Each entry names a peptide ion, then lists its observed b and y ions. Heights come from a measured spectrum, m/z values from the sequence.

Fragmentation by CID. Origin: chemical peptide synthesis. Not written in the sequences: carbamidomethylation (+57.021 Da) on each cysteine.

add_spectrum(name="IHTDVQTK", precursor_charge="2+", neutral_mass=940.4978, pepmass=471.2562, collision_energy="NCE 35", masses=[691.36,590.31,414.71,352.20,251.15,234.12], heights=[100,11,50,7,57,14], ion=["y6+","y5+","y7++","b3+","b2+","b4++"])

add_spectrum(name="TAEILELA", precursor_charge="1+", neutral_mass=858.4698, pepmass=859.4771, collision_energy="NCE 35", masses=[770.43,758.43,687.39,657.35,558.35,528.30,445.27,415.22], heights=[100,2,2,37,2,10,2,4], ion=["b7+","y7+","y6+","b6+","y5+","b5+","y4+","b4+"])

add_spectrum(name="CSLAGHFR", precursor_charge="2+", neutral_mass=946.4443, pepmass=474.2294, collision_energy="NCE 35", masses=[787.42,773.34,700.39,626.27,587.30,516.27,489.21,459.25,432.19,394.21,387.17,361.15,350.70,322.19,294.16,258.64,248.07,175.12], heights=[7,11,58,16,100,95,1,22,20,8,2,45,17,26,3,14,22,10], ion=["y7+","b7+","y6+","b6+","y5+","y4+","b5+","y3+","b4+","y7++","b7++","b3+","y6++","y2+","y5++","y4++","b2+","y1+"])

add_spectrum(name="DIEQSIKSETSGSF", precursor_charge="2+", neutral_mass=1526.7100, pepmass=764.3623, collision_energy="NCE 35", masses=[1362.64,1299.61,1275.61,1218.58,1170.56,1131.55,1042.51,1030.51,955.47,901.46,842.39,814.43,714.29,706.85,686.34,681.82,650.31,638.31,627.26,609.80,585.79,573.25,566.28,521.76,515.76,498.22,486.22,478.24,421.70,397.17,358.16,310.14,253.12,229.12], heights=[4,4,17,28,11,39,31,40,25,8,72,7,41,6,44,100,39,8,9,5,5,15,3,2,1,20,11,3,2,8,7,7,7,2], ion=["b13+","y12+","b12+","b11+","y11+","b10+","y10+","b9+","y9+","b8+","y8+","b7+","y7+","y13++","b6+","b13++","y12++","b12++","y6+","b11++","y11++","b5+","b10++","y10++","b9++","y5+","b4+","y9++","y8++","y4+","b3+","y3+","y2+","b2+"])

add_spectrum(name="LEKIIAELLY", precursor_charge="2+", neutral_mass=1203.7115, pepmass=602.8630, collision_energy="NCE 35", masses=[1023.64,962.59,910.56,834.50,797.48,721.41,668.43,597.40,546.32,537.29,512.33,484.31,455.78,408.25,399.24,371.23,295.17,243.13,182.08], heights=[61,10,91,6,61,6,27,15,2,16,100,18,44,26,10,10,25,6,14], ion=["b9+","y8+","b8+","y7+","b7+","y6+","b6+","b5+","y9++","y4+","b9++","b4+","b8++","y3+","b7++","b3+","y2+","b2+","y1+"])

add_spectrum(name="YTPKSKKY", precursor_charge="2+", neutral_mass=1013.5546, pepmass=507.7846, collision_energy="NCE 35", masses=[851.50,833.49,750.45,705.39,653.40,577.30,525.30,490.27,438.27,426.25,417.25,375.73,327.20,310.18,265.12,182.08], heights=[2,3,81,10,5,2,11,57,5,20,49,100,2,18,22,5], ion=["y7+","b7+","y6+","b6+","y5+","b5+","y4+","b4+","y3+","y7++","b7++","y6++","y5++","y2+","b2+","y1+"])

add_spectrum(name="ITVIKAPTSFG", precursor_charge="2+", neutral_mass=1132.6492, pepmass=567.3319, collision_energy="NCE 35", masses=[1020.57,919.52,911.56,824.52,820.46,723.48,707.37,626.42,579.28,555.39,529.82,510.79,508.24,460.27,456.28,427.29,411.19,314.21,310.14,223.11,215.14], heights=[7,100,20,6,62,2,49,20,23,15,35,8,21,32,2,24,1,9,3,8,23], ion=["y10+","y9+","b9+","b8+","y8+","b7+","y7+","b6+","y6+","b5+","b10++","y10++","y5+","y9++","b9++","b4+","y4+","b3+","y3+","y2+","b2+"])

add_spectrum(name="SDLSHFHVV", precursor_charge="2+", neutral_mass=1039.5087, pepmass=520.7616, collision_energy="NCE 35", masses=[923.44,838.46,824.37,725.37,687.31,638.34,540.24,501.28,477.25,462.22,419.73,412.69,403.18,363.19,354.21,319.67,316.15,217.15,203.07], heights=[2,3,28,11,3,8,4,10,4,100,34,41,5,3,4,3,2,6,2], ion=["b8+","y7+","b7+","y6+","b6+","y5+","b5+","y4+","y8++","b8++","y7++","b7++","b4+","y6++","y3+","y5++","b3+","y2+","b2+"])

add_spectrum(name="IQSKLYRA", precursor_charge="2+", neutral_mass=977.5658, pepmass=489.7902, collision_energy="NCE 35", masses=[737.43,733.42,650.40,570.36,522.30,457.28,445.27,433.25,409.22,369.22,367.22,329.18,325.70,246.16,242.15], heights=[100,1,14,7,28,12,43,15,22,9,2,7,2,3,24], ion=["y6+","b6+","y5+","b5+","y4+","b4+","b7++","y7++","y3+","y6++","b6++","b3+","y5++","y2+","b2+"])

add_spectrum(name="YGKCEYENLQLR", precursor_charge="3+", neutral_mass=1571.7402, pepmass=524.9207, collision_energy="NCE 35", masses=[1157.49,1044.41,935.49,930.37,801.32,772.43,705.35,699.82,676.84,643.39,638.26,612.79,579.25,529.35,509.22,468.25,465.69,416.26,401.17,386.72,349.19,322.20,319.63,288.20,265.18,255.11,221.09,208.63,175.12], heights=[2,5,2,13,13,45,35,6,15,85,15,4,23,14,5,10,42,100,21,41,3,9,3,29,7,5,4,2,9], ion=["b9+","b8+","y7+","b7+","b6+","y6+","y11++","b11++","y10++","y5+","b5+","y9++","b9++","y4+","b4+","y7++","b7++","y3+","b6++","y6++","b3+","y5++","b5++","y2+","y4++","b4++","b2+","y3++","y1+"])

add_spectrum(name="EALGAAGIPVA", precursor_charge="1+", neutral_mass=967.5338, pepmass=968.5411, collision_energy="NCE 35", masses=[879.49,780.43,683.37,655.38,570.29,513.27,442.23], heights=[23,1,100,19,10,3,1], ion=["b10+","b9+","b8+","y8+","b7+","b6+","b5+"])

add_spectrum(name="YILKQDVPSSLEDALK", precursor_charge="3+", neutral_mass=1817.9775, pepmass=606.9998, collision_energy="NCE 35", masses=[959.50,862.45,860.49,836.94,828.46,780.40,775.42,771.92,761.42,715.38,688.39,687.37,622.85,587.30,575.30,566.31,529.79,522.79,518.33,480.26,479.27,446.26,430.75,390.24,381.21,277.15], heights=[26,8,61,3,3,2,4,19,10,3,4,1,3,14,8,2,3,2,2,100,4,1,22,2,3,7], ion=["y9+","y8+","b7+","b15++","y15++","b14++","y7+","y14++","b6+","y13++","y6+","b12++","b11++","y11++","y5+","b10++","y10++","b9++","b4+","y9++","b8++","y4+","b7++","b3+","b6++","b2+"])

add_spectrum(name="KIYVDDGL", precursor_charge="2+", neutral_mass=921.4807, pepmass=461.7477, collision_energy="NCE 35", masses=[794.39,791.39,734.37,681.31,619.34,518.25,504.32,419.18,405.25,396.20,367.69,304.15,242.19,189.12,132.10], heights=[1,61,21,46,27,37,100,71,61,16,2,12,35,13,2], ion=["y7+","b7+","b6+","y6+","b5+","y5+","b4+","y4+","b3+","b7++","b6++","y3+","b2+","y2+","y1+"])